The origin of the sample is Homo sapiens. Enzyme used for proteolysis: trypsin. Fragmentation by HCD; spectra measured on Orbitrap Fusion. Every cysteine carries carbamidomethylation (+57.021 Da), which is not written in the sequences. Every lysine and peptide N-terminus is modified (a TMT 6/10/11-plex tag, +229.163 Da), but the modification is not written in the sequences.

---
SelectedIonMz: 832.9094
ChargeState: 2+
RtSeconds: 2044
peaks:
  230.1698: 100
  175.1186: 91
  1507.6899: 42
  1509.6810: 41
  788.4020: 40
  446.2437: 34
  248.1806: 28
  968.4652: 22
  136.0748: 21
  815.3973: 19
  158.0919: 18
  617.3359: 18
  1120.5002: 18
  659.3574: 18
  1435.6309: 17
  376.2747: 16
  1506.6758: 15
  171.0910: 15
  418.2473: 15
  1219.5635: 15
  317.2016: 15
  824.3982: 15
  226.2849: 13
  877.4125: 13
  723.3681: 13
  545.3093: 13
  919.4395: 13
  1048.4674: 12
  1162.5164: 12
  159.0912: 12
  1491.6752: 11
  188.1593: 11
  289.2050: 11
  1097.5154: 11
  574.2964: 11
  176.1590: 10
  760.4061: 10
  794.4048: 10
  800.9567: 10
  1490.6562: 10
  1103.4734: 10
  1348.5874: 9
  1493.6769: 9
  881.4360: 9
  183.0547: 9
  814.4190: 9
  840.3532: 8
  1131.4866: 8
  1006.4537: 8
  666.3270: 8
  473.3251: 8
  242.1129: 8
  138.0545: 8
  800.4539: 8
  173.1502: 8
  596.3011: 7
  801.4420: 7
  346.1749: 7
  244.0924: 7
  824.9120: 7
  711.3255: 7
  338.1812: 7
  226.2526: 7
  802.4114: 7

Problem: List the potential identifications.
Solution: {"SEVNEMENNLTR": "99%"}

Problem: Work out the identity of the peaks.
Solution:
mz,ion
158.0919,y1-NH3
175.1186,y1
230.1698,whole tag
289.2050,a1
317.2016,b1
418.2473,a2
446.2437,b2
545.3093,b3
617.3359,y5
659.3574,b4
760.4061,a5
788.4020,b5
824.3982,p-NH3++
877.4125,y7
919.4395,b6
1006.4537,y8
1048.4674,b7
1103.4734,y9-NH3
1120.5002,y9
1162.5164,b8
1219.5635,y10